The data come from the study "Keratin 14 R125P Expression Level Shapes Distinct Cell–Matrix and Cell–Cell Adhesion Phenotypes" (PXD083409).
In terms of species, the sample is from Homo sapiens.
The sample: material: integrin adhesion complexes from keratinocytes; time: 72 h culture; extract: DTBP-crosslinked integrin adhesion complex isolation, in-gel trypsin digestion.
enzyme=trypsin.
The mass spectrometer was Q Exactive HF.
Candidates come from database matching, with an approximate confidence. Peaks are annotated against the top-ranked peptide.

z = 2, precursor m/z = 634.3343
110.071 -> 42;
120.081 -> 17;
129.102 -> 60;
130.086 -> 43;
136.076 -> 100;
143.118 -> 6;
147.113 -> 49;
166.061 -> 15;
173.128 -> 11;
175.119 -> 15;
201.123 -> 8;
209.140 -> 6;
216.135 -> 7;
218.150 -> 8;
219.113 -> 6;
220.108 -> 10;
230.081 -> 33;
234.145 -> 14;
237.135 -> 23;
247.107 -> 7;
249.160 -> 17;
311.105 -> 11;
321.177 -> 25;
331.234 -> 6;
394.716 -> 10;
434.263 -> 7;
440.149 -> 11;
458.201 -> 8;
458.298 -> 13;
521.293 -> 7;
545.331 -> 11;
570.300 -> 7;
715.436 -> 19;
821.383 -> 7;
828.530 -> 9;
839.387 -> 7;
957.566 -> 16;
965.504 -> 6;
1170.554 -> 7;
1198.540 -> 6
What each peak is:
- 147.113: y1
- 458.298: y4
- 545.331: y5
- 715.436: y7
- 957.566: y9
- 311.105: b2
- 440.149: b3
- 129.102: y1-H2O
- 130.086: y1-NH3
- 247.107: b2-CH4SO
- 173.128: internal IS-CO
- 201.123: internal IS
- 136.076: Imm-Y
Plausible peptides:
  YM[Oxidation]ELGISPTIK (very high)
Chemical formula: C57H94N12O18S
Share of listed intensity explained: 52%
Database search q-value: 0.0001
Taxon: Homo sapiens
Observed mass: 1266.654 Da